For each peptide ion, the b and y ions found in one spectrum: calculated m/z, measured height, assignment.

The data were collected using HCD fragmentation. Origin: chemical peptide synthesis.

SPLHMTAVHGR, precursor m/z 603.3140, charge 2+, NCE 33
m/z 175.119, intensità 14 "y1"
m/z 185.092, intensità 25 "b2"
m/z 232.140, intensità 9 "y2"
m/z 298.176, intensità 10 "b3"
m/z 369.199, intensità 11 "y3"
m/z 435.235, intensità 31 "b4"
m/z 454.730, intensità 76 "y8++"
m/z 539.305, intensità 18 "y5"
m/z 559.798, intensità 14 "y10++"
m/z 640.353, intensità 78 "y6"
m/z 771.393, intensità 100 "y7"
m/z 837.429, intensità 13 "b8"
m/z 908.452, intensità 64 "y8"
m/z 1021.536, intensità 21 "y9"

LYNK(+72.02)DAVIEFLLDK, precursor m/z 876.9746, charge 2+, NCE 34
m/z 147.113, intensità 30 "y1"
m/z 262.140, intensità 63 "y2"
m/z 277.155, intensità 64 "b2"
m/z 375.224, intensità 69 "y3"
m/z 391.198, intensità 30 "b3"
m/z 488.308, intensità 49 "y4"
m/z 591.314, intensità 22 "b4"
m/z 635.376, intensità 67 "y5"
m/z 706.341, intensità 11 "b5"
m/z 746.408, intensità 13 "b12++"
m/z 764.419, intensità 65 "y6"
m/z 777.378, intensità 8 "b6"
m/z 876.446, intensità 8 "b7"
m/z 877.503, intensità 59 "y7"
m/z 976.571, intensità 43 "y8"
m/z 1047.609, intensità 62 "y9"
m/z 1118.573, intensità 3 "b9"
m/z 1162.635, intensità 100 "y10"
m/z 1362.751, intensità 27 "y11"
m/z 1476.794, intensità 25 "y12"

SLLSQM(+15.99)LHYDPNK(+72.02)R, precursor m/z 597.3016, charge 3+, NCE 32
m/z 175.119, intensità 21 "y1"
m/z 201.123, intensità 100 "b2"
m/z 293.669, intensità 1 "y4++"
m/z 314.207, intensità 12 "b3"
m/z 401.239, intensità 5 "b4"
m/z 489.278, intensità 1 "y3"
m/z 501.244, intensità 14 "y7++"
m/z 529.298, intensità 1 "b5"
m/z 586.331, intensità 92 "y4"
m/z 631.303, intensità 10 "y9++"
m/z 695.333, intensità 17 "y10++"
m/z 701.358, intensità 19 "y5"
m/z 738.849, intensità 56 "y11++"
m/z 795.391, intensità 61 "y12++"
m/z 808.393, intensità 1 "b13++"
m/z 864.421, intensità 29 "y6"
m/z 1001.480, intensità 37 "y7"
m/z 1114.564, intensità 4 "y8"
m/z 1261.599, intensità 2 "y9"
m/z 1415.662, intensità 1 "b12"

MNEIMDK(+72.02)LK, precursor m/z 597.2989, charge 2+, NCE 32
m/z 147.113, intensità 37 "y1"
m/z 246.091, intensità 59 "b2"
m/z 260.197, intensità 12 "y2"
m/z 375.133, intensità 47 "b3"
m/z 410.236, intensità 2 "y6++"
m/z 460.313, intensità 18 "y3"
m/z 488.217, intensità 5 "b4"
m/z 575.340, intensità 23 "y4"
m/z 619.258, intensità 2 "b5"
m/z 706.380, intensità 100 "y5"
m/z 734.285, intensità 1 "b6"
m/z 819.464, intensità 48 "y6"
m/z 934.401, intensità 1 "b7"
m/z 948.507, intensità 45 "y7"
m/z 1062.550, intensità 37 "y8"

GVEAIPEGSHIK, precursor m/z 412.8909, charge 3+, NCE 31
m/z 147.113, intensità 75 "y1"
m/z 157.097, intensità 49 "b2"
m/z 199.132, intensità 1 "y3++"
m/z 260.197, intensità 13 "y2"
m/z 271.158, intensità 1 "y5++"
m/z 286.140, intensità 14 "b3"
m/z 335.680, intensità 1 "y6++"
m/z 357.177, intensità 9 "b4"
m/z 384.206, intensità 100 "y7++"
m/z 397.256, intensità 3 "y3"
m/z 440.748, intensità 6 "y8++"
m/z 470.261, intensità 1 "b5"
m/z 484.288, intensità 3 "y4"
m/z 540.788, intensità 8 "y10++"
m/z 541.309, intensità 23 "y5"
m/z 567.314, intensità 1 "b6"
m/z 670.352, intensità 13 "y6"
m/z 696.356, intensità 1 "b7"
m/z 753.378, intensità 11 "b8"
m/z 767.405, intensità 82 "y7"
m/z 880.489, intensità 2 "y8"
m/z 951.526, intensità 1 "y9"

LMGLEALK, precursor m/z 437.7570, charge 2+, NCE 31
m/z 147.113, intensità 49 "y1"
m/z 245.132, intensità 12 "b2"
m/z 260.197, intensità 36 "y2"
m/z 302.153, intensità 3 "b3"
m/z 331.234, intensità 16 "y3"
m/z 381.215, intensità 3 "y7++"
m/z 460.277, intensità 7 "y4"
m/z 573.361, intensità 5 "y5"
m/z 615.317, intensità 4 "b6"
m/z 630.382, intensità 100 "y6"
m/z 761.423, intensità 34 "y7"

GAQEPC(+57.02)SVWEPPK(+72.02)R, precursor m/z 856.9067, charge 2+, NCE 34
m/z 129.066, intensità 17 "b2"
m/z 175.119, intensità 59 "y1"
m/z 257.124, intensità 21 "b3"
m/z 386.167, intensità 9 "b4"
m/z 569.341, intensità 100 "y4"
m/z 698.383, intensità 13 "y5"
m/z 884.462, intensità 44 "y6"
m/z 983.531, intensità 14 "y7"
m/z 1070.563, intensità 22 "y8"

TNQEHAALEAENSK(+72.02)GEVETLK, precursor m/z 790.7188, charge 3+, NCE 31
m/z 147.113, intensità 92 "y1"
m/z 216.098, intensità 12 "b2"
m/z 260.197, intensità 13 "y2"
m/z 344.156, intensità 7 "b3"
m/z 361.245, intensità 23 "y3"
m/z 433.212, intensità 18 "b8++"
m/z 490.287, intensità 15 "y4"
m/z 497.733, intensità 20 "b9++"
m/z 533.252, intensità 8 "b10++"
m/z 589.356, intensità 14 "y5"
m/z 597.773, intensità 6 "b11++"
m/z 610.258, intensità 16 "b5"
m/z 653.330, intensità 2 "y11++"
m/z 681.295, intensità 24 "b6"
m/z 718.398, intensità 11 "y6"
m/z 752.332, intensità 31 "b7"
m/z 775.420, intensità 100 "y7"
m/z 809.912, intensità 1 "y14++"
m/z 845.431, intensità 3 "y15++"
m/z 865.416, intensità 23 "b8"
m/z 940.935, intensità 5 "b17++"
m/z 975.536, intensità 32 "y8"
m/z 994.459, intensità 49 "b9"
m/z 1062.568, intensità 23 "y9"
m/z 1065.496, intensità 10 "b10"
m/z 1176.611, intensità 19 "y10"
m/z 1194.539, intensità 22 "b11"
m/z 1305.653, intensità 4 "y11"
m/z 1308.582, intensità 5 "b12"
m/z 1395.614, intensità 22 "b13"
m/z 1595.730, intensità 3 "b14"

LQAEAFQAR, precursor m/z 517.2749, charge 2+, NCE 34
m/z 175.119, intensità 12 "y1"
m/z 242.150, intensità 28 "b2"
m/z 246.156, intensità 3 "y2"
m/z 313.187, intensità 4 "b3"
m/z 374.215, intensità 5 "y3"
m/z 442.230, intensità 1 "b4"
m/z 521.283, intensità 11 "y4"
m/z 592.320, intensità 26 "y5"
m/z 721.363, intensità 24 "y6"
m/z 792.400, intensità 100 "y7"
m/z 920.458, intensità 6 "y8"

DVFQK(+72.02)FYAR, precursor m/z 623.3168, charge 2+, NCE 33
m/z 175.119, intensità 23 "y1"
m/z 215.103, intensità 28 "b2"
m/z 246.156, intensità 16 "y2"
m/z 362.171, intensità 6 "b3"
m/z 378.706, intensità 2 "y5++"
m/z 409.219, intensità 28 "y3"
m/z 442.735, intensità 4 "y6++"
m/z 490.230, intensità 1 "b4"
m/z 516.269, intensità 6 "y7++"
m/z 556.288, intensità 65 "y4"
m/z 690.346, intensità 3 "b5"
m/z 756.404, intensità 100 "y5"
m/z 884.462, intensità 61 "y6"
m/z 1031.531, intensità 79 "y7"

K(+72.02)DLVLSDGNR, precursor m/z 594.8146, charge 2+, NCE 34
m/z 175.119, intensità 64 "y1"
m/z 316.150, intensità 71 "b2"
m/z 346.183, intensità 49 "y3"
m/z 429.234, intensità 79 "b3"
m/z 461.210, intensità 9 "y4"
m/z 528.303, intensità 5 "b4"
m/z 548.242, intensità 49 "y5"
m/z 661.326, intensità 100 "y6"
m/z 760.395, intensità 65 "y7"
m/z 873.479, intensità 47 "y8"
m/z 988.506, intensità 30 "y9"

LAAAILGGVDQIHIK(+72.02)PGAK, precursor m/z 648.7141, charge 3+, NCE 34
m/z 147.113, intensità 9 "y1"
m/z 185.128, intensità 68 "b2"
m/z 218.150, intensità 6 "y2"
m/z 256.166, intensità 85 "b3"
m/z 275.171, intensità 7 "y3"
m/z 327.203, intensità 68 "b4"
m/z 343.216, intensità 3 "y6++"
m/z 372.224, intensità 100 "y4"
m/z 411.745, intensità 4 "y7++"
m/z 440.287, intensità 21 "b5"
m/z 468.287, intensità 4 "y8++"
m/z 532.317, intensità 4 "y9++"
m/z 572.340, intensità 39 "y5"
m/z 589.830, intensità 12 "y10++"
m/z 639.364, intensità 4 "y11++"
m/z 667.875, intensità 11 "y12++"
m/z 685.424, intensità 18 "y6"
m/z 696.386, intensità 61 "y13++"
m/z 752.928, intensità 48 "y14++"
m/z 809.470, intensità 8 "y15++"
m/z 822.483, intensità 46 "y7"
m/z 844.988, intensità 2 "y16++"
m/z 880.507, intensità 3 "y17++"
m/z 935.567, intensità 15 "y8"
m/z 1063.626, intensità 10 "y9"
m/z 1178.653, intensità 20 "y10"
m/z 1334.743, intensità 4 "y12"
m/z 1391.764, intensità 22 "y13"
m/z 1504.848, intensità 6 "y14"

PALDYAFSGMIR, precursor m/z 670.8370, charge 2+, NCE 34
m/z 169.097, intensità 100 "b2"
m/z 175.119, intensità 39 "y1"
m/z 282.181, intensità 43 "b3"
m/z 288.203, intensità 7 "y2"
m/z 397.208, intensità 7 "b4"
m/z 560.271, intensità 20 "b5"
m/z 622.311, intensità 9 "y11++"
m/z 1243.614, intensità 11 "y11"

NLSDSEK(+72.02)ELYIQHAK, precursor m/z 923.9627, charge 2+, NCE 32
m/z 147.113, intensità 100 "y1"
m/z 218.150, intensità 18 "y2"
m/z 228.134, intensità 68 "b2"
m/z 315.166, intensità 19 "b3"
m/z 355.209, intensità 41 "y3"
m/z 430.193, intensità 11 "b4"
m/z 483.267, intensità 19 "y4"
m/z 501.274, intensità 5 "y8++"
m/z 517.225, intensità 5 "b5"
m/z 596.352, intensità 33 "y5"
m/z 601.332, intensità 6 "y9++"
m/z 626.291, intensità 3 "b10++"
m/z 646.268, intensità 33 "b6"
m/z 665.854, intensità 2 "y10++"
m/z 759.415, intensità 38 "y6"
m/z 766.883, intensità 2 "y12++"
m/z 846.384, intensità 19 "b7"
m/z 866.941, intensità 15 "y14++"
m/z 872.499, intensità 19 "y7"
m/z 975.427, intensità 10 "b8"
m/z 1001.541, intensità 19 "y8"
m/z 1088.511, intensità 4 "b9"
m/z 1201.658, intensità 47 "y9"
m/z 1330.700, intensità 2 "y10"
m/z 1364.658, intensità 3 "b11"
m/z 1417.732, intensità 12 "y11"
m/z 1532.759, intensità 8 "y12"
m/z 1619.791, intensità 2 "y13"